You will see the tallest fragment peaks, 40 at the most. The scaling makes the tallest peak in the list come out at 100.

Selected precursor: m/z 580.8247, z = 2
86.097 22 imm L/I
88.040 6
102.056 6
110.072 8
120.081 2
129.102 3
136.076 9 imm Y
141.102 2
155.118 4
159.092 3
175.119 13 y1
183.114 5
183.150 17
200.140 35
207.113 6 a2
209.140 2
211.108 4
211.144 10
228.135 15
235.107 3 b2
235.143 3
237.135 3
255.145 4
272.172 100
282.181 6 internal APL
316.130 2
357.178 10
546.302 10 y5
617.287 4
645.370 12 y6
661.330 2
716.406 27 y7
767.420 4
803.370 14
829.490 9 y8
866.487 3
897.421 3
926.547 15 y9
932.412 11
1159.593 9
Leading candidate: YAPLAVSANVR
Confidence: confident, 99%
Alternatives: nothing close
Formula: C52H85N15O15 | Calculated mass: 1159.6350 Da | Bond coverage: 6 of 10 | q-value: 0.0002 | Source protein: Endonuclease YhcR (yhcR2, A0ABY3ZAI3) | Protein positions: 506-516 | Order not shown by the fragments: Y1-A2, S7-V10

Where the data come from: Organism of origin: Streptomyces rimosus subsp. rimosus. Sample conditions: material: cells. Proteins were proteolysed with trypsin. Run on Q Exactive HF. Charge deconvolution was applied to those fragments whose charge was readable.